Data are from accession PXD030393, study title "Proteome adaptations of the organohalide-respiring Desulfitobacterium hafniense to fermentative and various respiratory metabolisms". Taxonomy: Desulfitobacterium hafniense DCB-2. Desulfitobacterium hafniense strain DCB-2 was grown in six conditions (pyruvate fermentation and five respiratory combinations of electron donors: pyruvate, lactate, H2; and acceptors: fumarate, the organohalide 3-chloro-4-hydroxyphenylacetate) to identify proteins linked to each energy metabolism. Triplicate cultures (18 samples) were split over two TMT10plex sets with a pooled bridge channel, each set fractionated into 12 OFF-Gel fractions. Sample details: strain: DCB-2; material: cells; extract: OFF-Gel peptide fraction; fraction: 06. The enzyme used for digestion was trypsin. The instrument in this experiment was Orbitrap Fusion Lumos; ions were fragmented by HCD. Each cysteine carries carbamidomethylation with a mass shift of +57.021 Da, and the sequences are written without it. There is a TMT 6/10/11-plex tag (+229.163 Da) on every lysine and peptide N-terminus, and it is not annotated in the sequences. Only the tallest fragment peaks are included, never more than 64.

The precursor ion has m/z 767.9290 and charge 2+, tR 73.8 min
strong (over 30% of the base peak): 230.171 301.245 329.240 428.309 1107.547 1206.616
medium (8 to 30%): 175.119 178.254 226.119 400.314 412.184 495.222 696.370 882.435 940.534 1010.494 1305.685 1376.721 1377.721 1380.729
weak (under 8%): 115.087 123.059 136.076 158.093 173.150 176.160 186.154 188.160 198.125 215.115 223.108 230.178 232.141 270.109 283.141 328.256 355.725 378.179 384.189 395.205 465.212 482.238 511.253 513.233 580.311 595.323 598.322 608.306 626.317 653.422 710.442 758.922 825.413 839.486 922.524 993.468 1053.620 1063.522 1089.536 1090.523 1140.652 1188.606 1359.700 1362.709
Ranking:
- VVPQGETISYGR	very high
PTMs: only the fixed ones | Elemental formula: C65[13C]4H112N17[15N]O21 | Precursor mass error: +5.2 ppm | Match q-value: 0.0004 | Source protein: Alanine racemase (Dhaf_1342, B8G280) | Residues: 253-264 | Protein's organism: Desulfitobacterium hafniense | Measured neutral mass: 1533.843 Da
Fragment annotation:
ion	m/z
immonium Y	136.076
y1-NH3	158.093
y1	175.119
internal PQ-CO	198.125
y2-NH3	215.115
internal PQ	226.119
intact tag	230.171
y2	232.141
internal PQG	283.141
a1	301.245
b1	329.240
y3-NH3	378.179
y3	395.205
a2	400.314
internal PQGE	412.184
b2	428.309
y4-NH3	465.212
y4	482.238
internal PQGET	513.233
y5	595.323
internal PQGETI	626.317
b4	653.422
y6	696.370
b5	710.442
prec-H2O^2	758.922
y7	825.413
b6	839.486
y8	882.435
b7-H2O	922.524
b7	940.534
y9-NH3	993.468
y9	1010.494
b8	1053.620
y10-H2O	1089.536
y10-NH3	1090.523
y10	1107.547
b9	1140.652
y11-H2O	1188.606
y11	1206.616